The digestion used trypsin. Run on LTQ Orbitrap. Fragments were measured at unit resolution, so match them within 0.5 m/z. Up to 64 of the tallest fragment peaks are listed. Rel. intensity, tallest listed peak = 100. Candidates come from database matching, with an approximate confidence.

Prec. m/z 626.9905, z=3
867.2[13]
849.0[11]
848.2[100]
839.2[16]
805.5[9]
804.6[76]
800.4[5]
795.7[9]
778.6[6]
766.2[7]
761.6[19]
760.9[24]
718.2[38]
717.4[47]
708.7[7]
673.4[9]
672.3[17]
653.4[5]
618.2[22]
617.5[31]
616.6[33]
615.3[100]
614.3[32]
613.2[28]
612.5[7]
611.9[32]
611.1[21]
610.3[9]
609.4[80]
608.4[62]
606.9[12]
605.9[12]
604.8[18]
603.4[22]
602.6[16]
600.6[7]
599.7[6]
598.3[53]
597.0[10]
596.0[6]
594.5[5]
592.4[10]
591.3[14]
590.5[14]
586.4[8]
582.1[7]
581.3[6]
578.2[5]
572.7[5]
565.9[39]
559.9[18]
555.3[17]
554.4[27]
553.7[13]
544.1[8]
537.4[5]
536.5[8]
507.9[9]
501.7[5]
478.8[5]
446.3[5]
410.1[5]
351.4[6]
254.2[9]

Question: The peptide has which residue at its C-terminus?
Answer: Lysine (K).

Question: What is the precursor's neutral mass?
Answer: Using (m/z − 1.00728) × 3, the mass is 1877.950 Da.

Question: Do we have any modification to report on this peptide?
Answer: Negative.

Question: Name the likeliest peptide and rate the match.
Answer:
1. SPSSSPIHNATKPEEAVK (very high, 99%)

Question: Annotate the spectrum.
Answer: b3-H2O 254.2, y14³⁺ 507.9, y10²⁺ 544.1, y16³⁺ 565.9, y17³⁺ 598.3, b12²⁺ 604.8, y11²⁺ 612.5, y6 672.3, y6 13C 673.4, y13²⁺ or b14²⁺ 717.4, y14²⁺ 760.9, y7 800.4, y15²⁺ 804.6, y16²⁺ 848.2, b17²⁺ 867.2

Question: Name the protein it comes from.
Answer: General negative regulator of transcription subunit 3 (NOT3, P06102), residues 322 to 339.

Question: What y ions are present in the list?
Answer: y6, y7, y10, y11, y14, y15, y16 and y17.

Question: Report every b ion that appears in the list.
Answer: b12 and b17.

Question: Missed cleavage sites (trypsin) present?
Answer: No site was missed.